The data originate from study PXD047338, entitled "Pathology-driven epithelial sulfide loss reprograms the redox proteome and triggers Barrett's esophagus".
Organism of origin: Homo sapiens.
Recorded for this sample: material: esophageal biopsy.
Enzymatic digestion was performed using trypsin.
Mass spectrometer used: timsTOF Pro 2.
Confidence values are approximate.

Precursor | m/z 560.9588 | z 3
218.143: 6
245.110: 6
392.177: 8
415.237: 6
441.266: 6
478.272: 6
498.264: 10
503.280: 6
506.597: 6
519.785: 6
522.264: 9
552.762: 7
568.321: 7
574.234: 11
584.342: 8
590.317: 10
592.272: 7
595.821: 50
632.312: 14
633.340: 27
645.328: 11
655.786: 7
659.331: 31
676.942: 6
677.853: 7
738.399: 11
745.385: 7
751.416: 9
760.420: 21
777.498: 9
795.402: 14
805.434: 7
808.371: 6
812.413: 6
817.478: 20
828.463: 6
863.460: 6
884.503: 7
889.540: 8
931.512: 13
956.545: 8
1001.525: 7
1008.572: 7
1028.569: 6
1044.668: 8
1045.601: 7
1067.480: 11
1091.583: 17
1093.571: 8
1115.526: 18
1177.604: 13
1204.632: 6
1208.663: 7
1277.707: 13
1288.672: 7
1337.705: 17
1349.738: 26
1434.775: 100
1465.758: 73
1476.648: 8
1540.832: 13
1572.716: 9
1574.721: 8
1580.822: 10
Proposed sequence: VM(ox)PFVAM(ox)IKENLEK (prob. 0.99)
Mods: oxidation on M2 and oxidation on M7
Calculated mass: 1679.8627 Da
Explained intensity: 27%
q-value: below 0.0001
Protein: Leucine--tRNA ligase, cytoplasmic (LARS1, Q9P2J5)
Residues: 989-1002
Annotated peaks: 503.280 = y4+, 595.821 = y10++, 760.420 = y6+, 808.371 = b7+, 956.545 = y8-CH4SO+, 1091.583 = y9+, 1337.705 = y11+, 1434.775 = y12+